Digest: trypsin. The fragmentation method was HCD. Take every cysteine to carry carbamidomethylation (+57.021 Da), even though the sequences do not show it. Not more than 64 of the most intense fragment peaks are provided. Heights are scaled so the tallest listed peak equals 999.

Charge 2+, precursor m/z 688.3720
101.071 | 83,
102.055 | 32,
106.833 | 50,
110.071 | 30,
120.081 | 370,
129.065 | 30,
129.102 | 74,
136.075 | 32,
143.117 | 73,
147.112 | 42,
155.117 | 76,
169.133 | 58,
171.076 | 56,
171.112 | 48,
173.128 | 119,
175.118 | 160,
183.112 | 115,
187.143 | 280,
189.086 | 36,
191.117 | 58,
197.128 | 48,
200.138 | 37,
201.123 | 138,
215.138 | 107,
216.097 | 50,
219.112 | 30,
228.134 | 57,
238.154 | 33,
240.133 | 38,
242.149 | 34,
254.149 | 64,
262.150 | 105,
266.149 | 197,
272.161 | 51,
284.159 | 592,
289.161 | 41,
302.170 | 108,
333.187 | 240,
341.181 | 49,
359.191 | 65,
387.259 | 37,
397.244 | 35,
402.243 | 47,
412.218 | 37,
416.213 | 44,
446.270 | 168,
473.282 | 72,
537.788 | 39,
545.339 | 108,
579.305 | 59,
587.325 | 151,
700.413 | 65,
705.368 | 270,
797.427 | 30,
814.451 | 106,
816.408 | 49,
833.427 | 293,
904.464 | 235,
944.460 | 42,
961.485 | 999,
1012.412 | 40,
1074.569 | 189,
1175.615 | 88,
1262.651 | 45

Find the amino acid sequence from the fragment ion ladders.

Converting the precursor at m/z 688.3720 (2+) to neutral mass gives 1374.729 Da.

y series, C-terminal residue first, counted from water plus a proton (19.018):
y1 175.118: +156.100 = R
y2 262.150: +87.032 = S
y3 333.187: +71.037 = A
y4 446.270: +113.083 = L/I
y5 545.339: +99.069 = V
y6 705.368: +160.029 = C(+57.02)
y7 833.427: +128.059 = Q
y8 904.464: +71.037 = A
y9 961.485: +57.021 = G
y10 1074.569: +113.084 = L/I
y11 1175.615: +101.046 = T
y12 1262.651: +87.036 = S
Gap from the last y ion to MH+: 113.09 = L/I

Reading from the N-terminal end, the b series starts at a proton (1.007):
b2 201.123: +200.116 = possibly L/I + S, or T + V
b3 302.170: +101.047 = T

The matched peptide reads LSTLGAQCVIASR and has a calculated mass of 1374.729 Da. Telling L from I takes more than these masses.

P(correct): 0.99
Explained peaks:
Q immonium	101.071
internal GA	129.065
internal LG-CO	143.117
internal ST-H2O	171.076
internal LG	171.112
a2+	173.128
y1+	175.118
b2-H2O+	183.112
internal TL-CO	187.143
internal ST	189.086
internal TL-H2O	197.128
b2+	201.123
internal TL	215.138
internal LGA	242.149
internal TLG-H2O	254.149
y2+	262.150
internal TLG	272.161
b3-H2O+	284.159
b3+	302.170
y3+	333.187
internal STLG	359.191
b4-H2O+	397.244
y4+	446.270
y10++	537.788
y5+	545.339
y11-H2O++	579.305
y6+	705.368
y7-NH3+	816.408
y7+	833.427
y8+	904.464
y9-NH3+	944.460
y9+	961.485
y10+	1074.569
y11+	1175.615
y12+	1262.651